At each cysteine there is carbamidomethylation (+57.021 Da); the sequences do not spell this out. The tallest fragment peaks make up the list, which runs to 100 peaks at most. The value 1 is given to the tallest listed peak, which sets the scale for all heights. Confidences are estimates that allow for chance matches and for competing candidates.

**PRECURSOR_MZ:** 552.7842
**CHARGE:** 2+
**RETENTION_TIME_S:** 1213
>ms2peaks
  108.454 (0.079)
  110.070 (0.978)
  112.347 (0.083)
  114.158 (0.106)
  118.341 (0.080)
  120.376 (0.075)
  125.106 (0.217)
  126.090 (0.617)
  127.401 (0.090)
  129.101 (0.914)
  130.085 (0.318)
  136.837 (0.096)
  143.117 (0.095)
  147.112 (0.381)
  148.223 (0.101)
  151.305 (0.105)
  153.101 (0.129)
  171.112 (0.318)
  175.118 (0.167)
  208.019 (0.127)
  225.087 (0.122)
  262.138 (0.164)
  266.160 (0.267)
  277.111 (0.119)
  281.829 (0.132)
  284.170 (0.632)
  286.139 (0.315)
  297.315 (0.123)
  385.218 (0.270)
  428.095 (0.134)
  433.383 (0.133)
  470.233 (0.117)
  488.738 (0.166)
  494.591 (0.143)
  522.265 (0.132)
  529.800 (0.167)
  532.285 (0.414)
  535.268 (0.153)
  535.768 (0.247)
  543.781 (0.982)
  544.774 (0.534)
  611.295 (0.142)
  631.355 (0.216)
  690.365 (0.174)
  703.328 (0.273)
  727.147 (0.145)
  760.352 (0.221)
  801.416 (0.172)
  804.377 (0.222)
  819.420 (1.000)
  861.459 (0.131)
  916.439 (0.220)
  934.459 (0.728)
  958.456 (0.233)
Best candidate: [+42.0106]-KDSTVFTHK
Posterior probability: 85%
Could also be: anything else 15%
Modified residues: acetylation on the N-terminus; Elemental formula: C49H77N13O16; Monoisotopic mass: 1103.5611 Da; Error: -6.6 ppm; Share of listed intensity explained: 55%; Protein match: Transporter (Fjoh_5008, A5F9W0); Position in protein: 146-154; Precursor neutral mass: 1103.554 Da; Residues whose order the peaks leave open: S3-T4
Assigned peaks:
m/z 543.781: parent-H2O++
m/z 110.070: imm. H
m/z 129.101: y_1-H2O
m/z 934.459: y_8
m/z 284.170: y_2
m/z 532.285: y_4
m/z 147.112: y_1
m/z 171.112: b_1
m/z 130.085: y_1-NH3
m/z 286.139: b_2
m/z 703.328: b_6-NH3
m/z 385.218: y_3
m/z 266.160: y_2-H2O
m/z 958.456: b_8
m/z 804.377: b_7-NH3
m/z 916.439: y_8-H2O
m/z 631.355: y_5
m/z 801.416: y_7-H2O
m/z 143.117: a_1

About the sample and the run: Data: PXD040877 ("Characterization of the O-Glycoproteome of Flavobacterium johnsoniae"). Species sampled: Flavobacterium johnsoniae UW101. Recorded for this sample: strain: UW101; material: soluble fraction; extract: SDS-PAGE gel bands, trypsin digest. Protease: trypsin. Measurements were performed with Orbitrap Fusion Lumos as the instrument.